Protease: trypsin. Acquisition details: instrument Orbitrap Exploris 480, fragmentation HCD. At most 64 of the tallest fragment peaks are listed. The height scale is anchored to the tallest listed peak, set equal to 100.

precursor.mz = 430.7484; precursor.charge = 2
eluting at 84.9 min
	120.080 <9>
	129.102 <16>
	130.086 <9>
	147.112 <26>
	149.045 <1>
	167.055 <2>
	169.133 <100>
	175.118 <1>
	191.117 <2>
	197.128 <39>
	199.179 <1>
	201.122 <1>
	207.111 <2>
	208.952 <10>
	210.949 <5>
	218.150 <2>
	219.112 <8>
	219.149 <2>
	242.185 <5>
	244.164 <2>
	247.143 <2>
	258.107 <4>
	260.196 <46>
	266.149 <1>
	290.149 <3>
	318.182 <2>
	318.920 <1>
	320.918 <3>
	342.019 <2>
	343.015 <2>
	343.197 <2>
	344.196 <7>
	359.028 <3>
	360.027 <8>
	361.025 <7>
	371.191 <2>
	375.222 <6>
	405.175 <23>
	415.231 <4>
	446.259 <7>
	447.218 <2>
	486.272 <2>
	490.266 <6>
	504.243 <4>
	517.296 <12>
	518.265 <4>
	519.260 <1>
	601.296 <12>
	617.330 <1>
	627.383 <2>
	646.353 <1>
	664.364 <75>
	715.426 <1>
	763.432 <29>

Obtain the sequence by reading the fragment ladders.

In neutral form, the 2+ precursor at m/z 430.7484 has a mass of 859.482 Da.

Here is the y series, read from the C-terminus and starting from water plus a proton (19.018):
y1 147.112: +128.094 = K
y2 260.196: +113.084 = L/I
y3 375.222: +115.026 = D
y4 446.259: +71.037 = A
y5 517.296: +71.037 = A
y6 664.364: +147.068 = F
y7 763.432: +99.068 = V
Remaining mass between the last y ion and MH+: 97.06 = P

b series read N-terminus first; origin at a proton (1.007):
b2 197.128: +196.121 = a gap consistent with P + V
b3 344.196: +147.068 = F
b4 415.231: +71.035 = A
b5 486.272: +71.041 = A
b6 601.296: +115.024 = D
Delta (MH+ - H2O - last b): 241.18 = a gap consistent with K + L/I

Answer: the peptide is PVFAADIK, with calculated mass 859.480 Da. These steps cannot tell L from I.

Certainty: high
Ions assigned: Imm-F (120.08), y1-H2O (129.10), y1-NH3 (130.09), y1 (147.11), a2 (169.13), int(FA-CO) (191.12), b2 (197.13), int(FA) (219.11), int(VF-CO) (219.15), y2-H2O (242.19), int(VF) (247.14), int(AAD) (258.11), y2 (260.20), int(FAA) (290.15), int(VFA) (318.18), b3 (344.20), int(AADI) (371.19), y3 (375.22), int(FAAD) (405.18), b4 (415.23), y4 (446.26), b5 (486.27), y5 (517.30), b6 (601.30), y6-H2O (646.35), y6 (664.36), y7 (763.43)